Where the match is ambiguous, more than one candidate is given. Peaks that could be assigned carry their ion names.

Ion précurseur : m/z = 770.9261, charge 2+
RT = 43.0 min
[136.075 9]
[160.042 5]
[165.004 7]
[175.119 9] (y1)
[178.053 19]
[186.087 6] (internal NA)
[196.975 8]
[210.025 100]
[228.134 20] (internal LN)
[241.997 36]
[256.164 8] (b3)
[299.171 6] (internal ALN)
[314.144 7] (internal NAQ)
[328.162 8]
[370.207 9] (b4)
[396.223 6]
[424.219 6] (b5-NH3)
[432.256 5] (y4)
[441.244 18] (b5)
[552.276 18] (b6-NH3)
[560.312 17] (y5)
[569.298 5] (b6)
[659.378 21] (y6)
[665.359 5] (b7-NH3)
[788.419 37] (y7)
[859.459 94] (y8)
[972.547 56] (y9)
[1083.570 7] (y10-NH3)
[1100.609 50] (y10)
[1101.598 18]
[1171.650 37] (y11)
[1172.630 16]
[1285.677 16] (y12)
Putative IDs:
1) AALNAQLAEVQSAVR [99%]
Modifications: none
Calculated mass: 1539.8369 Da
Error: +0.5 ppm
Bond coverage: 10 of 14
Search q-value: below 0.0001
From protein: biotin carboxylase (RAM_21220, A0A9R0NY31)
Measured neutral mass: 1539.838 Da

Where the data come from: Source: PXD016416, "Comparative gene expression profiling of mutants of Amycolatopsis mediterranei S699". Sample: Amycolatopsis mediterranei S699. Proteolytic enzyme: trypsin. Instrument | Q Exactive.